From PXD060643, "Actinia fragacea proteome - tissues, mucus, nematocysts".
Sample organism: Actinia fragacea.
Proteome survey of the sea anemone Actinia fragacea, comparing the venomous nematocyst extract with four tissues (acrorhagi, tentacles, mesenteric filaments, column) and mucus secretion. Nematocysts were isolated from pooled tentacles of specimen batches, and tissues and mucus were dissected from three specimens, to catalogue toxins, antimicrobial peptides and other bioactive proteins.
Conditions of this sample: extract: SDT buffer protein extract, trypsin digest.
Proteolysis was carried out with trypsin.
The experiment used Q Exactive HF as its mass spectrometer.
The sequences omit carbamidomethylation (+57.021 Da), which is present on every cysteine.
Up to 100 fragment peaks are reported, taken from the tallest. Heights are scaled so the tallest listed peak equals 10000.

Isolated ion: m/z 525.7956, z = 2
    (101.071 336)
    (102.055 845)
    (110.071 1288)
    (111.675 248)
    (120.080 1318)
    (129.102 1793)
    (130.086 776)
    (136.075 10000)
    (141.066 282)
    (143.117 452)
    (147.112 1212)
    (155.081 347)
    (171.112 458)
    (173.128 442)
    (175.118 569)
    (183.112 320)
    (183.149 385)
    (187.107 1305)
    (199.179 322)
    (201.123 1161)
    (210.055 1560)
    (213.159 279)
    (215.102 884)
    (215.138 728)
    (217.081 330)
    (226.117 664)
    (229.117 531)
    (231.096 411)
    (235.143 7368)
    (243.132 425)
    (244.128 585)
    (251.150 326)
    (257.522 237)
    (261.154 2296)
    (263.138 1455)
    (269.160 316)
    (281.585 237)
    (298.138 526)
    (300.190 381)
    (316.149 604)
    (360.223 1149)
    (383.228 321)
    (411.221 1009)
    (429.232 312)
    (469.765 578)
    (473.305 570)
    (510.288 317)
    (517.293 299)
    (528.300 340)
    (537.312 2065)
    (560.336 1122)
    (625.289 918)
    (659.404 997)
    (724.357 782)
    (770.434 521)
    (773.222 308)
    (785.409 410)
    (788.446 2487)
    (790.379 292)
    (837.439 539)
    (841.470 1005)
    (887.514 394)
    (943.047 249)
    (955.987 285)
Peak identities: 102.055 imm(E), 129.102 y1-18, 130.086 y1-17, 136.075 imm(Y), 147.112 y1, 173.128 internal-SL-28, 183.112 internal-SL-18, 187.107 internal-VS, 201.123 internal-SL, 213.159 internal-LV, 229.117 internal-VE, 235.143 a2, 244.128 y2-17, 261.154 y2, 263.138 b2, 298.138 internal-EVS-18, 300.190 internal-VSL, 316.149 internal-EVS, 360.223 y3, 429.232 internal-EVSL, 473.305 y4, 560.336 y5, 659.404 y6, 770.434 y7-18, 788.446 y7, 887.514 y8
Interpretation: YVEVSLVNK
How sure: 99%
Modifications: none
Elemental formula: C48H79N11O15
Calculated mass: 1049.5757 Da
Mass error: +0.9 ppm
Matched intensity: 64%
Bonds covered: 8 of 8
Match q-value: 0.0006
Measured neutral mass: 1049.577 Da
Order not fixed by the main ion series: none